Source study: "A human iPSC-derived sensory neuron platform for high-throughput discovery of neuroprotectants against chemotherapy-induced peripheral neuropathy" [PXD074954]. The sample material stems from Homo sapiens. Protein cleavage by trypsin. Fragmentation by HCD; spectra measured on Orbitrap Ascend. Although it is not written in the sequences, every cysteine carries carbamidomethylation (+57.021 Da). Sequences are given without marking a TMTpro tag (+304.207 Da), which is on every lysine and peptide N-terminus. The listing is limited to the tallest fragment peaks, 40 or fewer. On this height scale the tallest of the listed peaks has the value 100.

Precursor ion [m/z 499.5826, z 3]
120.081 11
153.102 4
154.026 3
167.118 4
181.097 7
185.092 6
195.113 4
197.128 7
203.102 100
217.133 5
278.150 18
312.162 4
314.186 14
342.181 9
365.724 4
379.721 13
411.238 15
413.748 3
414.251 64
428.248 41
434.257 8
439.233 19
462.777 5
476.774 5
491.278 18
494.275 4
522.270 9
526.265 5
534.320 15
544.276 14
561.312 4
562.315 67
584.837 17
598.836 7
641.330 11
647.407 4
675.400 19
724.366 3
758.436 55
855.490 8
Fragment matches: {"120.081": "imm F", "167.118": "int PP-CO", "185.092": "y2-H2O", "195.113": "int PP", "203.102": "y2", "342.181": "int PPF", "434.257": "b1", "439.233": "int PPPF", "491.278": "b2", "526.265": "y5-H2O", "534.320": "a3", "544.276": "y5", "562.315": "b3", "641.330": "y6", "647.407": "a4", "675.400": "b4", "724.366": "y7-H3PO4", "758.436": "b5-H3PO4", "855.490": "b6-H3PO4"}
ID: EGALT(ph)PPPFPS
Probability correct: 0.99
Runners-up: nothing close
PTMs: phosphorylation on T5; Formula: C60[13C]7H103N12[15N]2O22P; Precursor error: -1.7 ppm; Backbone bonds with an ion: 7 of 10; Protein match: Zinc finger protein 687 (ZNF687, Q8N1G0); Neutral mass: 1495.726 Da; Specificity: one end was not made by the enzyme